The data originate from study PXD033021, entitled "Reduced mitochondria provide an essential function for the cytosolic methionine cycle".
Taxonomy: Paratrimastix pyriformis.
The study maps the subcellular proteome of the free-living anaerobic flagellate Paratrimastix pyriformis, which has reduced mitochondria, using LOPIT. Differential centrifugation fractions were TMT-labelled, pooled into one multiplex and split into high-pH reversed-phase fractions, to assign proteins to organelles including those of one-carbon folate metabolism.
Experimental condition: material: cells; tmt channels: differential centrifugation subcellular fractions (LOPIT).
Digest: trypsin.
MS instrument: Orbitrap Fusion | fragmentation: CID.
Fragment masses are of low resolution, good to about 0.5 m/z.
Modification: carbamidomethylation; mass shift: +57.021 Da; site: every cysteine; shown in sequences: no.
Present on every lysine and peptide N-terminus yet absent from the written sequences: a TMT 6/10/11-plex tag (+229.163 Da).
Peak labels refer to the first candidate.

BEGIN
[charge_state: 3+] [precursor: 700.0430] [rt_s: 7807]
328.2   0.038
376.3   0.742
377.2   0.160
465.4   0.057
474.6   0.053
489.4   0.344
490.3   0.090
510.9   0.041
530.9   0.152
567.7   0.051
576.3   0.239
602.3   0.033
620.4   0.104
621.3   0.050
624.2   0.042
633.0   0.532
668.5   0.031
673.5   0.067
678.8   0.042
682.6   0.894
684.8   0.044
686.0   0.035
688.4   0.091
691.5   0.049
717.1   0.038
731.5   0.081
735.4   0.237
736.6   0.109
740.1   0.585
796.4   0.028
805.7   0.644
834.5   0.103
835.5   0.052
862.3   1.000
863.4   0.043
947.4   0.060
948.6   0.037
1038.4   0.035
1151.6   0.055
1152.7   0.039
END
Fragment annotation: y1 = 376.3, y2 = 489.4, y3 = 620.4, y4 = 735.4, y5 = 834.5, y6 = 947.4, y7^2+ = 530.9, b8 = 1038.4, b9 = 1151.6, b9^2+ = 576.3, b10^2+ = 633.0, b11^2+ = 682.6, b12^2+ = 740.1, b13^2+ = 805.7, b14^2+ = 862.3, b8-H2O^2+ = 510.9, b11-H2O^2+ = 673.5, b13-H2O^2+ = 796.4, y2 13C = 490.3, y3 13C = 621.3, y5 13C = 835.5, y6 13C = 948.6, b9 13C = 1152.7
Assignment: M(ox)ANGGTTCILVDMLK
How sure: very strong, 99%
Alternatives: -
Mods: oxidation on M1; Elemental formula: C83[13C]8H158N20[15N]2O27S3; Precursor mass error: +1.6 ppm; Explained intensity: 86%; Bonds covered: 7 of 14; Source protein: Citrate lyase alpha chain (PAPYR_9652, A0ABQ8U7X2); Neutral mass: 2097.107 Da